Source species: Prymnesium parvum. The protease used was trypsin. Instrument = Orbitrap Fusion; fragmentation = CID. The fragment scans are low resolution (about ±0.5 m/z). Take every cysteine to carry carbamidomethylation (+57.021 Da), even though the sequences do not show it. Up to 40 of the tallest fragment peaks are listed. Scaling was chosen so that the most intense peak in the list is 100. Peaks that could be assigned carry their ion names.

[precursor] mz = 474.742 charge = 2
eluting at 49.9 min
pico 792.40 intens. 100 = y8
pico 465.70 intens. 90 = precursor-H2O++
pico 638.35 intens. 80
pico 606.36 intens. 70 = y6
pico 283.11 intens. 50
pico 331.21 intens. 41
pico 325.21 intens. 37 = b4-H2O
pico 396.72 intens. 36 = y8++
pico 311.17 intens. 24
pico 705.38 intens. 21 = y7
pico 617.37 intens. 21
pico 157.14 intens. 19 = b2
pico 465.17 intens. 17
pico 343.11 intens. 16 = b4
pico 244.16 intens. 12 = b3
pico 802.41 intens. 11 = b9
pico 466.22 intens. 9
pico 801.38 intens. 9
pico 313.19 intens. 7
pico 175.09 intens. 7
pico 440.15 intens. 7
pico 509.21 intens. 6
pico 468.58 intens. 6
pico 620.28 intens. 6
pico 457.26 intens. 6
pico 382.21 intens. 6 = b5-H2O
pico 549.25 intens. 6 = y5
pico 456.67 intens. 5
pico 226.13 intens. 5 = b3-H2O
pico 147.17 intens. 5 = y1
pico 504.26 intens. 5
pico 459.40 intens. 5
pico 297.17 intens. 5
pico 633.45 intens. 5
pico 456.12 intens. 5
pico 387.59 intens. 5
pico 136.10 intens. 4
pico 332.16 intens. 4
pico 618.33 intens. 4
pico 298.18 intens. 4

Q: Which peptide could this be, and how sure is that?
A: GVSVGDMGVK, 0.99

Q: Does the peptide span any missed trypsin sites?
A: Count: 0.

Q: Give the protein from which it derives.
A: Acyl-CoA oxidase/dehydrogenase middle domain-containing protein (AB1Y20_018283, A0AB34JNF1), residues 223 to 232.

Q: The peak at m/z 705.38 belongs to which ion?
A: Peak at m/z 705.38, assigned y7: the last 7 residues (VGDMGVK), charge 1+.

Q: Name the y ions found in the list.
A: y1, y5, y6, y7 and y8.